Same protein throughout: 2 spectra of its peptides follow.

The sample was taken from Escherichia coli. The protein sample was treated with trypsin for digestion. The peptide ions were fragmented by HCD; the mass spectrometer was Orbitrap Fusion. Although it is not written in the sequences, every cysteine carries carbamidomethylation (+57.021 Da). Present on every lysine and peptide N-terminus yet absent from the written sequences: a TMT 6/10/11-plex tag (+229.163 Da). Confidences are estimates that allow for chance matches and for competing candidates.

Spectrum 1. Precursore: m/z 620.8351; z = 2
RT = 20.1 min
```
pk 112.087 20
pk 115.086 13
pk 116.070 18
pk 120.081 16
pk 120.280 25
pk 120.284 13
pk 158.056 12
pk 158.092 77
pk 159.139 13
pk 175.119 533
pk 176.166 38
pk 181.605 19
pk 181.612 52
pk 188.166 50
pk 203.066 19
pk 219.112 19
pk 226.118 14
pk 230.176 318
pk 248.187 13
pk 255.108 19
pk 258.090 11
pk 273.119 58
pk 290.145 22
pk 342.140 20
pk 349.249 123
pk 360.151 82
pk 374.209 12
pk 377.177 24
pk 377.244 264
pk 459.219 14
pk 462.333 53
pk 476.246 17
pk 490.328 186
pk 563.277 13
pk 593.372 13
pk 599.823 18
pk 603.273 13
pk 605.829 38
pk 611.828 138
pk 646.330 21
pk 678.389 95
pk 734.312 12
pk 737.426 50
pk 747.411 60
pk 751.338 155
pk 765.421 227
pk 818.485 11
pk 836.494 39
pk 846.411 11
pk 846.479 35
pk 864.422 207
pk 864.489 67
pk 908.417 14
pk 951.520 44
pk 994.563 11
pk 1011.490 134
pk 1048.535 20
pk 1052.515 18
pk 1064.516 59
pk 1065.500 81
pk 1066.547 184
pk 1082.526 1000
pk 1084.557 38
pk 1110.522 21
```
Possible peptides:
* FIMGSVSDR - very high, 99%
Assignments:
```
pk 112.087 20 (Imm-R-NH3)
pk 115.086 13 (none)
pk 116.070 18 (none)
pk 120.081 16 (Imm-F)
pk 120.280 25 (none)
pk 120.284 13 (none)
pk 158.056 12 (none)
pk 158.092 77 (y1-NH3)
pk 159.139 13 (none)
pk 175.119 533 (y1)
pk 176.166 38 (none)
pk 181.605 19 (none)
pk 181.612 52 (none)
pk 188.166 50 (none)
pk 203.066 19 (int. SD)
pk 219.112 19 (none)
pk 226.118 14 (none)
pk 230.176 318 (none)
pk 248.187 13 (none)
pk 255.108 19 (none)
pk 258.090 11 (none)
pk 273.119 58 (y2-NH3)
pk 290.145 22 (y2)
pk 342.140 20 (none)
pk 349.249 123 (a1)
pk 360.151 82 (y3-NH3)
pk 374.209 12 (none)
pk 377.177 24 (y3)
pk 377.244 264 (b1)
pk 459.219 14 (y4-NH3)
pk 462.333 53 (a2)
pk 476.246 17 (y4)
pk 490.328 186 (b2)
pk 563.277 13 (y5)
pk 593.372 13 (a3)
pk 599.823 18 (none)
pk 603.273 13 (y6-NH3)
pk 605.829 38 (none)
pk 611.828 138 (precursor-H2O 2+)
pk 646.330 21 (none)
pk 678.389 95 (b4)
pk 734.312 12 (y7-NH3)
pk 737.426 50 (a5)
pk 747.411 60 (b5-H2O)
pk 751.338 155 (y7)
pk 765.421 227 (b5)
pk 818.485 11 (none)
pk 836.494 39 (a6)
pk 846.411 11 (y8-H2O)
pk 846.479 35 (b6-H2O)
pk 864.422 207 (y8)
pk 864.489 67 (b6)
pk 908.417 14 (none)
pk 951.520 44 (b7)
pk 994.563 11 (none)
pk 1011.490 134 (none)
pk 1048.535 20 (b8-H2O)
pk 1052.515 18 (none)
pk 1064.516 59 (none)
pk 1065.500 81 (none)
pk 1066.547 184 (b8)
pk 1082.526 1000 (none)
pk 1084.557 38 (none)
pk 1110.522 21 (none)
```

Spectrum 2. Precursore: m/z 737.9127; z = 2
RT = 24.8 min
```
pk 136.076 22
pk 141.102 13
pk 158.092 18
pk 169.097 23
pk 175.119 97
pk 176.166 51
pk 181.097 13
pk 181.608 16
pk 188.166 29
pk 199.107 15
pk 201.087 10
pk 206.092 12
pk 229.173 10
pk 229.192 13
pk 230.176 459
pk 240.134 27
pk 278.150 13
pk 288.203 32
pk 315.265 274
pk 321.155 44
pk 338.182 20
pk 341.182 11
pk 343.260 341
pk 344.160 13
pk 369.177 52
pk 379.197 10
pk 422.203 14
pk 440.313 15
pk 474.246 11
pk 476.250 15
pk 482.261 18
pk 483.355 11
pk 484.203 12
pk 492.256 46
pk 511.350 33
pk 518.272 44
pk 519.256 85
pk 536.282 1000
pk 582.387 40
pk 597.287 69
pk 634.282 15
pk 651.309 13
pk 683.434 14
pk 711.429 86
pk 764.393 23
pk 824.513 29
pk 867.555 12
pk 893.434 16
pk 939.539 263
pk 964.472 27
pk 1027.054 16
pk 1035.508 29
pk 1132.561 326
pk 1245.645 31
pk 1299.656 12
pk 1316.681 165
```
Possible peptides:
* LPAAEIDPTYR - very high, 99%
Assignments:
```
pk 136.076 22 (Imm-Y)
pk 141.102 13 (int. PA-CO)
pk 158.092 18 (y1-NH3)
pk 169.097 23 (int. PA)
pk 175.119 97 (y1)
pk 176.166 51 (none)
pk 181.097 13 (int. PT-H2O)
pk 181.608 16 (none)
pk 188.166 29 (none)
pk 199.107 15 (int. PT)
pk 201.087 10 (int. AE)
pk 206.092 12 (none)
pk 229.173 10 (none)
pk 229.192 13 (none)
pk 230.176 459 (none)
pk 240.134 27 (int. PAA)
pk 278.150 13 (none)
pk 288.203 32 (none)
pk 315.265 274 (none)
pk 321.155 44 (y2-NH3)
pk 338.182 20 (y2)
pk 341.182 11 (none)
pk 343.260 341 (none)
pk 344.160 13 (none)
pk 369.177 52 (int. PAAE)
pk 379.197 10 (none)
pk 422.203 14 (y3-NH3)
pk 440.313 15 (none)
pk 474.246 11 (none)
pk 476.250 15 (none)
pk 482.261 18 (int. PAAEI)
pk 483.355 11 (none)
pk 484.203 12 (none)
pk 492.256 46 (none)
pk 511.350 33 (none)
pk 518.272 44 (y4-H2O)
pk 519.256 85 (y4-NH3)
pk 536.282 1000 (y4)
pk 582.387 40 (b4)
pk 597.287 69 (int. PAAEID)
pk 634.282 15 (y5-NH3)
pk 651.309 13 (y5)
pk 683.434 14 (none)
pk 711.429 86 (b5)
pk 764.393 23 (y6)
pk 824.513 29 (b6)
pk 867.555 12 (none)
pk 893.434 16 (y7)
pk 939.539 263 (b7)
pk 964.472 27 (y8)
pk 1027.054 16 (none)
pk 1035.508 29 (y9)
pk 1132.561 326 (y10)
pk 1245.645 31 (none)
pk 1299.656 12 (none)
pk 1316.681 165 (none)
```

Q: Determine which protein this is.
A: Glycerol-3-phosphate transporter (glpT, P08194).

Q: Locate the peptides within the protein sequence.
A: LPAAEIDPTYR (14-24), FIMGSVSDR (81-89).

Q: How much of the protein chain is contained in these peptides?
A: The coverage comes to 20 of 452 residues, or 4%.